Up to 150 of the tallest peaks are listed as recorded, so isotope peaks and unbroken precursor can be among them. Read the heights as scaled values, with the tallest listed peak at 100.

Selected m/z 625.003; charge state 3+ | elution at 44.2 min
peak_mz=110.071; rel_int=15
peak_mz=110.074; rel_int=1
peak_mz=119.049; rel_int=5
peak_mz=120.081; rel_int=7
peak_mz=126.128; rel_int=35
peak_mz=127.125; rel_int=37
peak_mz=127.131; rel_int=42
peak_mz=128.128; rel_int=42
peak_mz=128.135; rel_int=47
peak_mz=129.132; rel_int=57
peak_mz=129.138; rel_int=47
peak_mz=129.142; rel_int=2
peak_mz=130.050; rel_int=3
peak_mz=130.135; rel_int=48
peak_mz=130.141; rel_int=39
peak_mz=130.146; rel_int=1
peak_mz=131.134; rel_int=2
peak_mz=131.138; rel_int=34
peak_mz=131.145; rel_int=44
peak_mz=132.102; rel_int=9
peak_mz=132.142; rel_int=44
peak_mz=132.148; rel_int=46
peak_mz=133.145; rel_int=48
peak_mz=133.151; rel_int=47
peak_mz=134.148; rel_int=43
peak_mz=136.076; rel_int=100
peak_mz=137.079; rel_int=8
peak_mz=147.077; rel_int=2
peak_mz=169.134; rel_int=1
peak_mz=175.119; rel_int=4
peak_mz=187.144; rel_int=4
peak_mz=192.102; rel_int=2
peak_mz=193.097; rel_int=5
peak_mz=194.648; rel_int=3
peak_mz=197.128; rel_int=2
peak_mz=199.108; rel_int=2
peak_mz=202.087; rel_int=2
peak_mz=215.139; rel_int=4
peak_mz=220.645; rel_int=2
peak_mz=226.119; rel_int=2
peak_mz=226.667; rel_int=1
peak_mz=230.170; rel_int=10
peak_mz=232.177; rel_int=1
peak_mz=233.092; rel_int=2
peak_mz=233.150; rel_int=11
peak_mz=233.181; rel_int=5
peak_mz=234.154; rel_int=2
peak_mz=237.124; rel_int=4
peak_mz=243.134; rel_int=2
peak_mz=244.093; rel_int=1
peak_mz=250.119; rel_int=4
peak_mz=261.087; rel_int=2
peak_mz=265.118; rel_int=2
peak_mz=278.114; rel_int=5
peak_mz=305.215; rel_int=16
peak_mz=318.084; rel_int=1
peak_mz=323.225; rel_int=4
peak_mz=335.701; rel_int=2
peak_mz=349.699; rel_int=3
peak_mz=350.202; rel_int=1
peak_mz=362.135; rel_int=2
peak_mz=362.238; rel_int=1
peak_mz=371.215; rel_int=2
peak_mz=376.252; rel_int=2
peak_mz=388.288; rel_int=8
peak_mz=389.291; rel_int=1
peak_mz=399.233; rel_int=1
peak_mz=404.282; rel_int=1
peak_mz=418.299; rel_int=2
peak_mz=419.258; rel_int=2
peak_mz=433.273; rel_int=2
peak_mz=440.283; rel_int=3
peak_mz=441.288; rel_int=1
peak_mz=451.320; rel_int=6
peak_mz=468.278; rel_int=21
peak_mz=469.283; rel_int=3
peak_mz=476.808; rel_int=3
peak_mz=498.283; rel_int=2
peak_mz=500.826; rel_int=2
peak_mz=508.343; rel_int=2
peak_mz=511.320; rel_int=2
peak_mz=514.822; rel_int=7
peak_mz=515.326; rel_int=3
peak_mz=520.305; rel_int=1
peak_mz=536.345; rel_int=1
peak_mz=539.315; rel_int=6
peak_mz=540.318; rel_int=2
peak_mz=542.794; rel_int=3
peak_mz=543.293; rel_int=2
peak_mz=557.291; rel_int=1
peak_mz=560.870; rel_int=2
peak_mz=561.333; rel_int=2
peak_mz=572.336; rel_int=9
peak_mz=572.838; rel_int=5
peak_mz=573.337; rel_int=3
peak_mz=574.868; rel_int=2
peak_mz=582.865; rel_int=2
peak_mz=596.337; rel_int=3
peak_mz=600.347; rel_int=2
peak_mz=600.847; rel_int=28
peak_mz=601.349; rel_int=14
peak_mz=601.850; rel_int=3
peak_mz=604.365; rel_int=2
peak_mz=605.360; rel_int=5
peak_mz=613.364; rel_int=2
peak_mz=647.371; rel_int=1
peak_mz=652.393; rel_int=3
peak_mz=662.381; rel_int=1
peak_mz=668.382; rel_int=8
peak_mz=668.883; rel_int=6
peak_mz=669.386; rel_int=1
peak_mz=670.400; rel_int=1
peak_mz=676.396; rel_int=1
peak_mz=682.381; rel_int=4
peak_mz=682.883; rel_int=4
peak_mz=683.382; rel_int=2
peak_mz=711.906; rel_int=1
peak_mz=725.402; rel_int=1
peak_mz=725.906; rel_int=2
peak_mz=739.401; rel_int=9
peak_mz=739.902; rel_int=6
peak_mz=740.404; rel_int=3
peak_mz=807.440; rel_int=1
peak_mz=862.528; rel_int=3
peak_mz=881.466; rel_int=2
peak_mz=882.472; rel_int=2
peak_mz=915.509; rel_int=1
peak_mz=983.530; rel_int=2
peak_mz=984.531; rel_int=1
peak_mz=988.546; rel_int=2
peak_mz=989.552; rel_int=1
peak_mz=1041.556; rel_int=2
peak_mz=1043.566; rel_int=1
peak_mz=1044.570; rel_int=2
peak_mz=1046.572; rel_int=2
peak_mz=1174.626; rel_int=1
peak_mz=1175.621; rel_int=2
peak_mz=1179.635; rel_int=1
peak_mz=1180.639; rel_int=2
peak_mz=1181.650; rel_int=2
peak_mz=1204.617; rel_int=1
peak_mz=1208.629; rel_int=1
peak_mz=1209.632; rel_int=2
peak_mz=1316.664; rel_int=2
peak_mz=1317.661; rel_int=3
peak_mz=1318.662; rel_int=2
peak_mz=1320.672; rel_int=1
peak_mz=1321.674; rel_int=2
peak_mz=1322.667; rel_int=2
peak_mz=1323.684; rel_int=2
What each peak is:
  126.128 reporter
  127.125 reporter
  127.131 reporter
  128.128 reporter
  128.135 reporter
  129.132 reporter
  129.138 reporter
  129.142 reporter
  130.135 reporter
  130.141 reporter
  130.146 reporter
  131.134 reporter
  131.138 reporter
  131.145 reporter
  132.142 reporter
  132.148 reporter
  133.145 reporter
  133.151 reporter
  134.148 reporter
  136.076 imm Y
  137.079 imm Y isotope
  215.139 y2-H2O+
  233.150 y2+
  234.154 y2+ isotope
  237.124 internal YT-CO
  250.119 internal YN-CO
  265.118 internal YT
  278.114 internal YN
  305.215 cleaved tag
  440.283 a1+
  441.288 a1+ isotope
  468.278 b1+
  469.283 b1+ isotope
  511.320 a2+
  514.822 b4++
  515.326 b4++ isotope
  539.315 b2+
  540.318 b2+ isotope
  572.336 b5++
  572.838 b5++ isotope
  573.337 b5++ 2nd isotope
  596.337 b3+
  600.847 b6++
  601.349 b6++ isotope
  601.850 b6++ 2nd isotope
  605.360 internal GK[+304.2071]D
  662.381 internal GK[+304.2071]DG
  676.396 internal AGK[+304.2071]D
  682.381 b7++
  682.883 b7++ isotope
  683.382 b7++ 2nd isotope
  739.401 b8++
  739.902 b8++ isotope
  740.404 b8++ 2nd isotope
  1317.661 y9-NH3+
  1318.662 y9-NH3+ isotope
Assignment: [+304.2071]-YAGK[+304.2071]DGYNYTL 0.99
Mods: a TMTpro tag on the N-terminus and a TMTpro tag on K4 | Molecular formula: C74[13C]14H131N15[15N]4O25 | Calculated monoisotopic mass: 1871.9915 Da | Explained intensity: 81% | Bond coverage: 9 of 10 | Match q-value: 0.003 | Protein match: Protein S100-A11 (S100A11, P31949) | Location: 24-34 | Organism: Homo sapiens | Specificity: one end was not made by the enzyme | Order taken from the database: T10-L11

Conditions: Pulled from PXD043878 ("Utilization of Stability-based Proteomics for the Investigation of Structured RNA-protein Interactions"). The biological source of the sample is Homo sapiens. Conditions of this sample: strain: LNCaP; material: nuclear lysate. enzyme=trypsin. Acquisition details: instrument Orbitrap Exploris 480, fragmentation HCD.